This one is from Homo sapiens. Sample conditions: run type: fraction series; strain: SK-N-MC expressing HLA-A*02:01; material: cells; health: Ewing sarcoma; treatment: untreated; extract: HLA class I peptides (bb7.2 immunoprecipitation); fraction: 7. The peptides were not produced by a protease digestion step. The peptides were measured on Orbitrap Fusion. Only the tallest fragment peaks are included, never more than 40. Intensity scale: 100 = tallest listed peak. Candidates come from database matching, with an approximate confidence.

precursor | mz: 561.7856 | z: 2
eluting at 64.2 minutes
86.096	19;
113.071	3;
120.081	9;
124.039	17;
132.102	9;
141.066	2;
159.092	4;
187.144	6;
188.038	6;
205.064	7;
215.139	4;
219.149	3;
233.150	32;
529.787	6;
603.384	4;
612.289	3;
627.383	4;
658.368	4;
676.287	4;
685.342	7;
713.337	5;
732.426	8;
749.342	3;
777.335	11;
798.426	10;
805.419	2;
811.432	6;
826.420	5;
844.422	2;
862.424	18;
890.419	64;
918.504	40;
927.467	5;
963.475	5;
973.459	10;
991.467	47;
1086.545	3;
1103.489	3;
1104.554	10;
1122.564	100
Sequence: GM[Oxidation]WERTLTI, 0.80 or GM[Oxidation]WERTITI, 0.20
These differ only by I and L, which have the same mass.
Precursor neutral mass: 1121.557 Da
Interpreted peaks, taking the likeliest candidate:
132.102 → y1 +I
233.150 → y2 +T
603.384 → y5 +RTL
732.426 → y6 +E
918.504 → y7 +W
205.064 → b2 +GM[Oxidation]
676.287 → b5 +WER
777.335 → b6 +T
890.419 → b7 +L
991.467 → b8 +T
215.139 → y2-H2O
141.066 → b2-CH4SO
612.289 → b5-CH4SO
713.337 → b6-CH4SO
826.420 → b7-CH4SO
927.467 → b8-CH4SO
973.459 → b8-H2O
749.342 → a6
862.424 → a7
963.475 → a8
529.787 → precursor-CH4SO^2
1122.564 → precursor
86.096 → imm. L/I
159.092 → imm. W